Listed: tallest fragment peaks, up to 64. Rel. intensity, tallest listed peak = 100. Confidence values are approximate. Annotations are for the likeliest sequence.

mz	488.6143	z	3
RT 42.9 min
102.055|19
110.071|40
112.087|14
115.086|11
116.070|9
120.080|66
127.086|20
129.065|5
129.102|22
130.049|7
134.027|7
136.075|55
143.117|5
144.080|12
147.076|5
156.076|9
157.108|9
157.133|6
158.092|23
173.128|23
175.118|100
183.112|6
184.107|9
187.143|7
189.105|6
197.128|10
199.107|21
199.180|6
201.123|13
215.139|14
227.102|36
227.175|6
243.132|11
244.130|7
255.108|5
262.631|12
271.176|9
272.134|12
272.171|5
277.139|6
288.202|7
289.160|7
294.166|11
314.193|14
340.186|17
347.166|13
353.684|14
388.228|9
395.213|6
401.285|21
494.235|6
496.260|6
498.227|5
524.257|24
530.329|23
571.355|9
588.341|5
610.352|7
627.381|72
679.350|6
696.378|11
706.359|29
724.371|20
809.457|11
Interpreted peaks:
  175.118 y(1)
  288.202 y(2)
  401.285 y(3)
  530.329 y(4)
  627.381 y(5)
  314.193 y(5) 2+
  294.166 b(2)
  395.213 b(3)
  524.257 b(4)
  262.631 b(4) 2+
  724.371 b(6)
  157.108 y(1)-H2O
  158.092 y(1)-NH3
  271.176 y(2)-NH3
  610.352 y(5)-NH3
  277.139 b(2)-NH3
  189.105 b(3)-H2O 2+
  706.359 b(6)-H2O
  353.684 b(6)-H2O 2+
  496.260 a(4)
  696.378 a(6)
  173.128 int(LS-CO)
  183.112 int(LS-H2O)
  199.107 int(PE-CO)
  199.180 int(LL-CO)
  201.123 int(LS)
  215.139 int(EL-CO)
  227.102 int(PE)
  227.175 int(LL)
  243.132 int(EL)
  340.186 int(IPE)
  102.055 immonium E
  110.071 immonium H
  112.087 immonium R-NH3
Sequence: RHTELSIPELLR (prob. 99%)
Mods: none
Calculated monoisotopic mass: 1462.8256 Da
Intensity explained: 64%
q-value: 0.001
Protein's organism: Vicugna pacos
Residues whose order the peaks leave open: R1-H2, L5-S6

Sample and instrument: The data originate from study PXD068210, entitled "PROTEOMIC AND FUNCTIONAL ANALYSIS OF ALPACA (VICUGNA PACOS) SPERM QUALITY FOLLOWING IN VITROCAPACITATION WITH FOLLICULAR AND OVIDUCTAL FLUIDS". Taxonomy: Vicugna pacos. Recorded for this sample: material: follicular fluid; time: preovulatory (7-9 mm follicles). Protease: trypsin. Fragment spectra were generated by HCD and measured on Q Exactive.